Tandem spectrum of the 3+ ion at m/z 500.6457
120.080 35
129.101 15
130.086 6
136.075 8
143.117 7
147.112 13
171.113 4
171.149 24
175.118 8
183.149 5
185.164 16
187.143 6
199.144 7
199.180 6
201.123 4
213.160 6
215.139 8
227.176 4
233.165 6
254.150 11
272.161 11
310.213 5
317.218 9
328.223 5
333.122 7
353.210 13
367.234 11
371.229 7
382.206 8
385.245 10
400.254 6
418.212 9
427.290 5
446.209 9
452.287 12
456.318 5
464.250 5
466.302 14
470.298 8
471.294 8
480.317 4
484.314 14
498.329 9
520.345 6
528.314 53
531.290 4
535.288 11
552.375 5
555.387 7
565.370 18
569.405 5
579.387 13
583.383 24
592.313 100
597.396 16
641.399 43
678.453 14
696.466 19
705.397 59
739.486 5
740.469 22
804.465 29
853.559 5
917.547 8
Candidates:
1. VVGITLLVIGAM(+15.99)GIK	90%
2. VVGLTLLVIGAM(+15.99)GIK	5%
Modified residues: oxidation on M12
Molecular formula: C69H126N16O18S
Calculated mass: 1498.9157 Da
Mass error: -0.3 ppm
Intensity explained: 74%
Backbone bonds with an ion: 10 of 14
Observed mass: 1498.915 Da
Order not fixed by the main ion series: G3-T5, G13-I14
Peak annotations, taking the likeliest candidate: 592.31 -> y6, 705.40 -> y7, 528.31 -> y6-CH4SO, 641.40 -> y7-CH4SO, 804.47 -> y8, 171.15 -> a2, 583.38 -> b6, 740.47 -> y8-CH4SO, 696.47 -> b7, 565.37 -> b6-H2O, 185.16 -> internal LV-CO, 129.10 -> y1-H2O, 678.45 -> b7-H2O, 147.11 -> y1, 452.29 -> b5-H2O, 254.15 -> internal GIT-H2O, 272.16 -> internal GIT, 535.29 -> y5, 385.25 -> internal GITL, 317.22 -> y3, 471.29 -> y5-CH4SO, 470.30 -> b5, 215.14 -> internal IT, 917.55 -> y9, 143.12 -> internal GI-CO, 333.12 -> internal GAM(+15.99)G, 199.14 -> b2, 371.23 -> internal VGIT, 555.39 -> a6, 130.09 -> y1-NH3, 213.16 -> internal LV, 400.25 -> y4-CH4SO, 187.14 -> internal IT-CO, 199.18 -> internal LL-CO, 464.25 -> y4, 328.22 -> internal ITL, 310.21 -> internal ITL-H2O, 427.29 -> internal TLLV, 227.18 -> internal LL, 171.11 -> internal GI

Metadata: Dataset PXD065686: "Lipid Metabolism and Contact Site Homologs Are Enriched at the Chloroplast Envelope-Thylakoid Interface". The sample was sourced from Lathyrus oleraceus. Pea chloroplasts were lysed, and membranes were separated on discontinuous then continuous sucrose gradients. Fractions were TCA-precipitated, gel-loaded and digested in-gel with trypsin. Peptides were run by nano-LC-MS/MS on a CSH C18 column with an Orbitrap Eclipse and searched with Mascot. Conditions of this sample: material: chloroplast membrane fraction; extract: sucrose gradient membrane fraction, in-gel tryptic digest. Enzyme used for proteolysis: trypsin. Source instrument: Orbitrap Eclipse.